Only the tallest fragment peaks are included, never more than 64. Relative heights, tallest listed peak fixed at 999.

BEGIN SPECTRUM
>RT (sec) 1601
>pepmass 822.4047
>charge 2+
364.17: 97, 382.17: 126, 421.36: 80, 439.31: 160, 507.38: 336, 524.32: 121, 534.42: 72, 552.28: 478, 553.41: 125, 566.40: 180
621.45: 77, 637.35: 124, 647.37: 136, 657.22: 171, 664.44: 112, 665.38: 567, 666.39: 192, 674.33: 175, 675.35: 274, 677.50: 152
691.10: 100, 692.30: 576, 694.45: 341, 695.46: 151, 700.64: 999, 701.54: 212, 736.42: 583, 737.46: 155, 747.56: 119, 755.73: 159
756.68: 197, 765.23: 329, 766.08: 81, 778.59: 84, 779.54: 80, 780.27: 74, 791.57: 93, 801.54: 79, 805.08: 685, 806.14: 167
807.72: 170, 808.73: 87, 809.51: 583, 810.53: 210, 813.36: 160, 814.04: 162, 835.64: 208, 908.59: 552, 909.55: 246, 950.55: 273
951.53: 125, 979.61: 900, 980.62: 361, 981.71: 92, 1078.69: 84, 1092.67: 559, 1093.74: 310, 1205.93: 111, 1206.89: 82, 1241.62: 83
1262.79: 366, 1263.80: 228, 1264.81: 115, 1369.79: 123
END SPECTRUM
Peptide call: DEHGLLAVDQYQQK (99%)
Theoretical neutral mass: 1642.7951 Da
Precursor error: -0.2 ppm
Explained intensity: 68%
Bonds covered: 12 of 13
Species: Trypanosoma brucei
Order taken from the database: Q13-K14
Peaks accounted for:
m/z 364.17: b3-18
m/z 382.17: b3
m/z 439.31: b4
m/z 524.32: a5
m/z 534.42: b5-18
m/z 552.28: b5
m/z 553.41: b5 isotope
m/z 566.40: y4
m/z 621.45: b11(2+)
m/z 637.35: a6
m/z 647.37: b6-18
m/z 665.38: b6
m/z 666.39: b6 isotope
m/z 694.45: y5
m/z 695.46: y5 isotope
m/z 700.64: y12(2+)
m/z 736.42: b7
m/z 737.46: b7 isotope
m/z 765.23: y13(2+)
m/z 809.51: y6
m/z 810.53: y6 isotope
m/z 813.36: p-18(2+)
m/z 835.64: b8
m/z 908.59: y7
m/z 909.55: y7 isotope
m/z 950.55: b9
m/z 951.53: b9 isotope
m/z 979.61: y8
m/z 980.62: y8 isotope
m/z 1078.69: b10
m/z 1092.67: y9
m/z 1093.74: y9 isotope
m/z 1241.62: b11
m/z 1262.79: y11
m/z 1263.80: y11 isotope
m/z 1369.79: b12

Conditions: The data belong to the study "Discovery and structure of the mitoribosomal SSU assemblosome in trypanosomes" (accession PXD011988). The origin of the sample is Trypanosoma brucei brucei TREU927. Experimental condition: strain: TREU927; material: affinity-purified mitoribosomal small subunit assembly intermediate. Digestion was done with trypsin. Acquisition was done on LTQ Orbitrap Elite. MS2 resolution: low (0.5 m/z tolerance).